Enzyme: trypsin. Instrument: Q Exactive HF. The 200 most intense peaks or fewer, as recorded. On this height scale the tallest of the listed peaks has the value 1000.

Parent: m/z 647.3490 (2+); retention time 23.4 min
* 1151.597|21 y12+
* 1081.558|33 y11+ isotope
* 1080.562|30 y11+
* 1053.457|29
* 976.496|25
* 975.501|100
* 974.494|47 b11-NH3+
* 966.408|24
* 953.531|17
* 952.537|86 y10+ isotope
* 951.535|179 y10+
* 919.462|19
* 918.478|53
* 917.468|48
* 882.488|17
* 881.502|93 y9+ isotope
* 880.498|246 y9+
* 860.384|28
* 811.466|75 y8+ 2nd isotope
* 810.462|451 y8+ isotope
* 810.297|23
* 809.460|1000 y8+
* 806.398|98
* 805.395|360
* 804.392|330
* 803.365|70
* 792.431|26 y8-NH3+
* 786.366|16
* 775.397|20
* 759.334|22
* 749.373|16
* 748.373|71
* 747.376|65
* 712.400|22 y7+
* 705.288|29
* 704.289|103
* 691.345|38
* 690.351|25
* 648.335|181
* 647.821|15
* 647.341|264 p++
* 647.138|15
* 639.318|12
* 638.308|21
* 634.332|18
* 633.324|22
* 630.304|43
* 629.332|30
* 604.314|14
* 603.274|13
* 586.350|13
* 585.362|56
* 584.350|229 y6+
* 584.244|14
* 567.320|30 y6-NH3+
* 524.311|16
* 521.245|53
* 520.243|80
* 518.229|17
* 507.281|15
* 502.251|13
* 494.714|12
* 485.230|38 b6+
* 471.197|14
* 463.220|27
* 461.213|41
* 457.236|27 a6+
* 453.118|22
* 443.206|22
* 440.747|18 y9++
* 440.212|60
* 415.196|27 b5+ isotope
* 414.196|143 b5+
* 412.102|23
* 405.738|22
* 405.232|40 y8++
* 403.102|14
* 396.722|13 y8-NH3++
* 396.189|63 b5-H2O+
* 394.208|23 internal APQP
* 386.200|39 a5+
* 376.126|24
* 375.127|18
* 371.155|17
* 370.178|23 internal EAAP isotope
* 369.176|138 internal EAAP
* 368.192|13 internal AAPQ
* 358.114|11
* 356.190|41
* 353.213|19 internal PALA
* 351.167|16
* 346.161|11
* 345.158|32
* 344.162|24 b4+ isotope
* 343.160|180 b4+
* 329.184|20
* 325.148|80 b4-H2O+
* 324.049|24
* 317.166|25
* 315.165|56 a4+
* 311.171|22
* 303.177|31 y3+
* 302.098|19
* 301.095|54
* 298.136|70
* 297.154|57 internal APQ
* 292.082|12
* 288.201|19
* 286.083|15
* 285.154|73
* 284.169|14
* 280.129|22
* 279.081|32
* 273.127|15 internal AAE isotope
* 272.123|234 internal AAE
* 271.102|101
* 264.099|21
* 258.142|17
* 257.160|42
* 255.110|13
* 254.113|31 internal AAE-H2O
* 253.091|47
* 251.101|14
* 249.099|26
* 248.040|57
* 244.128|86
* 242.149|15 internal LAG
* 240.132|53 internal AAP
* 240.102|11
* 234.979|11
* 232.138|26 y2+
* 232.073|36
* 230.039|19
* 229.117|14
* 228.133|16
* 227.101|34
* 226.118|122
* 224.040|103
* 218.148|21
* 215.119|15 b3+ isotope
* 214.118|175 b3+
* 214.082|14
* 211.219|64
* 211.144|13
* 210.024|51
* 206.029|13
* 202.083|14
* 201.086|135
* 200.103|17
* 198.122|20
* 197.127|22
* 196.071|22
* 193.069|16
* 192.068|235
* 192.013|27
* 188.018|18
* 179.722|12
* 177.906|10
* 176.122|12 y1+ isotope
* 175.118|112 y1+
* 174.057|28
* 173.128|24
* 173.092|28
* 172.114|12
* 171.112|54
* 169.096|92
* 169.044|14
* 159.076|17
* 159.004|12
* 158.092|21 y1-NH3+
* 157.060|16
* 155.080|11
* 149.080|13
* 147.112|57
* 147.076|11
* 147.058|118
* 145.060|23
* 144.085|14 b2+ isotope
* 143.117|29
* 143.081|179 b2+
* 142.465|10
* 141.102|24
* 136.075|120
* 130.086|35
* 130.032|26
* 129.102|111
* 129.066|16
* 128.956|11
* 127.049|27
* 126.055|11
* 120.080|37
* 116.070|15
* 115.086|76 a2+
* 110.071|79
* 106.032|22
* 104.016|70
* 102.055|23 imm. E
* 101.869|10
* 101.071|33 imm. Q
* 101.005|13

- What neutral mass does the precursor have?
  Neutral mass = 2 × (m/z − 1.00728) = 1292.683 Da.

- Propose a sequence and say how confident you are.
    AAAEAAPQPALAGR (99%)

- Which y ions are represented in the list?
  y1, y2, y3, y6, y7, y8, y9, y10, y11 and y12.